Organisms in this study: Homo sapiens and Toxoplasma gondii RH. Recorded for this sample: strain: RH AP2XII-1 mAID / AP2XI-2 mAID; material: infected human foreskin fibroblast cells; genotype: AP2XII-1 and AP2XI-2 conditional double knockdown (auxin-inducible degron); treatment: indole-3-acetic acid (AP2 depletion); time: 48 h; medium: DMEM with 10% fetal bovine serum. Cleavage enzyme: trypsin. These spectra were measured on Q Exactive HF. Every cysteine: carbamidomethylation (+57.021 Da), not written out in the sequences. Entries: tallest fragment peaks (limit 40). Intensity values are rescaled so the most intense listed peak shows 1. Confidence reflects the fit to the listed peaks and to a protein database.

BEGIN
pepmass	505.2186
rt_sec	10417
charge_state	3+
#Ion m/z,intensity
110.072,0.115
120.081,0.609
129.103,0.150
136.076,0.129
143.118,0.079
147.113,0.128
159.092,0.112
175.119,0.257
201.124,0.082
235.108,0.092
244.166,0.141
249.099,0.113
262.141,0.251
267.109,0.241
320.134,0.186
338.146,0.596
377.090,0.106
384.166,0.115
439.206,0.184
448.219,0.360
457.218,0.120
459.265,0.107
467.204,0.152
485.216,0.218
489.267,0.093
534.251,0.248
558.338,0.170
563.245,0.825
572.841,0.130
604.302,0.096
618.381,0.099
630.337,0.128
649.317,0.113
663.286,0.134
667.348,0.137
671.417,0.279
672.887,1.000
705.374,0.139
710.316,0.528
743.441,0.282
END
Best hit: EHAFFGDFDWDK
Chance of being right: 99%
PTMs: none
Calculated monoisotopic mass: 1512.6310 Da
Bond coverage: 8 of 11
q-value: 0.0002
Residues the ladder does not order: E1-H2, F5-D7
Matched peaks: 147.113 -> y1 | 262.141 -> y2 | 448.219 -> y3 | 563.245 -> y4 | 710.316 -> y5 | 267.109 -> b2 | 338.146 -> b3 | 485.216 -> b4 | 129.103 -> y1-H2O | 249.099 -> b2-H2O | 320.134 -> b3-H2O | 467.204 -> b4-H2O | 457.218 -> a4 | 110.072 -> imm(H) | 120.081 -> imm(F) | 159.092 -> imm(W)